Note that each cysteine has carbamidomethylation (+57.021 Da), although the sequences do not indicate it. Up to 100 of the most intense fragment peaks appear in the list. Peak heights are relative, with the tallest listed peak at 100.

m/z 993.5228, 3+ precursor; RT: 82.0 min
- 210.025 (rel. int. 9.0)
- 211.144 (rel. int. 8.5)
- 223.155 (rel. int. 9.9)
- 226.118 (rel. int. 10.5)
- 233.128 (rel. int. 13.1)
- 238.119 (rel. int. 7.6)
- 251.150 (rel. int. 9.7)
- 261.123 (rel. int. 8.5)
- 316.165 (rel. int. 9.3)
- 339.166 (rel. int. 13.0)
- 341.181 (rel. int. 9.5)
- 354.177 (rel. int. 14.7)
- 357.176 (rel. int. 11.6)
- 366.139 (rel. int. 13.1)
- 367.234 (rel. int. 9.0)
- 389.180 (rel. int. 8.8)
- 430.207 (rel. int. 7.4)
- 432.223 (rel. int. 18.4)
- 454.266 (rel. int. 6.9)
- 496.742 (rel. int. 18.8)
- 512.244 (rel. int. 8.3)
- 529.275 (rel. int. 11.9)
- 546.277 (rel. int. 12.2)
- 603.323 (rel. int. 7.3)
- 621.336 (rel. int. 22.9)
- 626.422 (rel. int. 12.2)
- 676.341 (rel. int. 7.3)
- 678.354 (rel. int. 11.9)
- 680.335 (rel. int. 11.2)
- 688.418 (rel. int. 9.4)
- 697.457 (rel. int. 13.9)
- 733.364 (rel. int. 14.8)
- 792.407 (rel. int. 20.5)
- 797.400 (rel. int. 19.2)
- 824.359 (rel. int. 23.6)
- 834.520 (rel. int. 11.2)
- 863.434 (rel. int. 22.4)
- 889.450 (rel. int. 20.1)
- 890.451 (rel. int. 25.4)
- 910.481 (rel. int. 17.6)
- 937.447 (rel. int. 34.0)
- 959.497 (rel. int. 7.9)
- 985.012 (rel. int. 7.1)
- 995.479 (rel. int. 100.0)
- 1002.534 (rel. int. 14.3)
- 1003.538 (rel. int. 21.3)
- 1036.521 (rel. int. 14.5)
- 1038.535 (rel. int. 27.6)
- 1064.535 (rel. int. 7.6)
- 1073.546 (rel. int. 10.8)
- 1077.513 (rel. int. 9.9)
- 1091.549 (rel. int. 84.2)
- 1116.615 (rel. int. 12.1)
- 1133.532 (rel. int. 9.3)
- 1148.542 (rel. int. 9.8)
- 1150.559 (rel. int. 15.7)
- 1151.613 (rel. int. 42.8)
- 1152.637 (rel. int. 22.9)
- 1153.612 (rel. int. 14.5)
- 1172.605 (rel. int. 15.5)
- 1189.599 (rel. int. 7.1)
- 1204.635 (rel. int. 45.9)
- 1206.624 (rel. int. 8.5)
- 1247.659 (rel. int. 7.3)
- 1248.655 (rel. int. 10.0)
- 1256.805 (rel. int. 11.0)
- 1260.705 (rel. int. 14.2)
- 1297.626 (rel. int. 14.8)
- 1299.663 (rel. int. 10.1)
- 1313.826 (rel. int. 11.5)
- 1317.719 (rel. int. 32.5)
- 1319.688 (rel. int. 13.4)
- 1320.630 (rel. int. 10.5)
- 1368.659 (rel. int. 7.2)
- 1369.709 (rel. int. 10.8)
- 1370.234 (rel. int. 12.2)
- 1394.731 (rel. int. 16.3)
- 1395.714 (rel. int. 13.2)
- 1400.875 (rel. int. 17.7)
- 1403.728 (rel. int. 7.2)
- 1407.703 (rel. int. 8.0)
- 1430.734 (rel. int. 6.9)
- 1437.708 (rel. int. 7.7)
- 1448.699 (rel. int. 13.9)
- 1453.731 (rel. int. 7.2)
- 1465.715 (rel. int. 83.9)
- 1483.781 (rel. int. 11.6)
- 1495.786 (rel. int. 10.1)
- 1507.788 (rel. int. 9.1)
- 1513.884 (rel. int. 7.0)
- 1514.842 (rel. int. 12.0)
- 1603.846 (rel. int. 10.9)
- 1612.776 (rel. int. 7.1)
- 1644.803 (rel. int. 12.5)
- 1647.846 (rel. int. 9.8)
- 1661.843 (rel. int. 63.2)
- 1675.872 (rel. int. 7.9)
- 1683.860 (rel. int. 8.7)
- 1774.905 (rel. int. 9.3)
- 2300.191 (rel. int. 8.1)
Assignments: 824.359: y9, 937.447: y10, 1036.521: y11, 1150.559: y12, 1297.626: y13, 1368.659: y14, 1465.715: y15, 733.364: y15^2, 1661.843: y17, 1774.905: y18, 251.150: b2, 621.336: b6, 678.354: b7, 792.407: b8, 863.434: b9, 432.223: b9^2, 496.742: b10^2, 1091.549: b11, 546.277: b11^2, 1204.635: b12, 1317.719: b13, 226.118: y2-H2O, 354.177: y4-H2O, 1133.532: y12-NH3, 1448.699: y15-NH3, 1644.803: y17-NH3, 1206.624: y25-NH3^2, 603.323: b6-H2O, 1073.546: b11-H2O, 1407.703: b29-H2O^2, 223.155: a2, 211.144: internal LP, 316.165: internal PAF, 357.176: internal DLAG, 430.207: internal PAFN, 529.275: internal PAFNV
Matches:
#1 HIADLAGNAEVILPVPAFNVINGGSHAGN[Ammonia-loss]K: 55%
#2 HIADLAGNAEVILPVPAFNVIN[Ammonia-loss]GGSHAGNK: 10%
Localization is not certain.
Observed mass: 2977.547 Da

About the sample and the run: The sample was sourced from Ovis aries. Sample conditions: strain: hair sheep. Digestion enzyme: trypsin. These spectra were measured on Q Exactive Plus.